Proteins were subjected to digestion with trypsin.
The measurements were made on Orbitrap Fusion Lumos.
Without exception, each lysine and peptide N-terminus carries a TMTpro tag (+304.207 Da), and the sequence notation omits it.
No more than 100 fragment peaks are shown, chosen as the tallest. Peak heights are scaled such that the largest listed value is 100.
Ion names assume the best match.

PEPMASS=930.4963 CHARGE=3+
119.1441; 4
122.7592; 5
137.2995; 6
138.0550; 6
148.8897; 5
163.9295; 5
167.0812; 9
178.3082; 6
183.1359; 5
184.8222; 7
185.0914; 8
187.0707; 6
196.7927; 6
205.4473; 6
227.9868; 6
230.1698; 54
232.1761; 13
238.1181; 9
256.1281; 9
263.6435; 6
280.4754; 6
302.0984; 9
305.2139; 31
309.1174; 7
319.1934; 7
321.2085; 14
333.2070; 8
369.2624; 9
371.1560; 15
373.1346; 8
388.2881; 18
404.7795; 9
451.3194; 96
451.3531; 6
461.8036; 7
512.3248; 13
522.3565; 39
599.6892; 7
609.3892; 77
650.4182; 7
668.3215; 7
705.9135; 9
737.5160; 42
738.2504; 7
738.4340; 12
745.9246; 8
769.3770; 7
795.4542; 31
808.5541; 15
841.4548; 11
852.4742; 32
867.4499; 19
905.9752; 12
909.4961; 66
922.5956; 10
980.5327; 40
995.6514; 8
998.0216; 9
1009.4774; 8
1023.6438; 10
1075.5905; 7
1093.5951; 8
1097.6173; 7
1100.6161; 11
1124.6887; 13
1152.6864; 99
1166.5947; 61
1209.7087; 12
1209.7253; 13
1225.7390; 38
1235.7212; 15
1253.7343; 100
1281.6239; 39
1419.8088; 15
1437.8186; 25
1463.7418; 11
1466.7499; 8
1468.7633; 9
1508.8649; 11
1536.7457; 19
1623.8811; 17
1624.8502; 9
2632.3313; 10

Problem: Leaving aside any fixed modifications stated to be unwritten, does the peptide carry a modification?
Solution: Yes. To be listed: deamidation on N11.

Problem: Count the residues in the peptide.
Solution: 21 residues in total.

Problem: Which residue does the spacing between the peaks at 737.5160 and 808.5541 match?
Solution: They sit 71.0381 apart, and that matches alanine (A) (residue mass 71.0371).

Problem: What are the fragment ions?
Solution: int. PS-H2O 167.0812 | int. PS 185.0914 | int. AN(+0.98) 187.0707 | int. PSA-H2O 238.1181 | int. PSA 256.1281 | int. N(+0.98)GE 302.0984 | whole tag 305.2139 | b1++ 369.2624 | int. PSAN(+0.98) 371.1560 | int. AN(+0.98)GE 373.1346 | b2++ 404.7795 | y1+ 451.3194 | b4++ 461.8036 | b5++ 512.3248 | y2+ 522.3565 | y3+ 609.3892 | y12-NH3++ 668.3215 | b1+ 737.5160 | y4+ 738.4340 | b10-H2O++ 745.9246 | y5+ 795.4542 | b2+ 808.5541 | y6+ 852.4742 | y7+ 909.4961 | b4+ 922.5956 | y8+ 980.5327 | a5+ 995.6514 | b16++ 998.0216 | b5+ 1023.6438 | a6+ 1124.6887 | b6+ 1152.6864 | y10+ 1166.5947 | a7+ 1225.7390 | b7-H2O+ 1235.7212 | b7+ 1253.7343 | y11+ 1281.6239 | b9-H2O+ 1419.8088 | b9+ 1437.8186 | b10+ 1508.8649 | y14+ 1536.7457 | b11+ 1623.8811

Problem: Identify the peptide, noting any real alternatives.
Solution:
- KAGGTETPSAN(+0.98)GEAGGGESAK [99%]

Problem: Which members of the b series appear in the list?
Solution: b1, b2, b4, b5, b6, b7, b9, b10, b11 and b16.

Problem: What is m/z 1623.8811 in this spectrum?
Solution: The peak at m/z 1623.8811 is assigned to b11+, which represents the first 11 residues (KAGGTETPSAN), charge 1+.

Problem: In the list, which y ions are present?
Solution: y1, y2, y3, y4, y5, y6, y7, y8, y10, y11 and y14.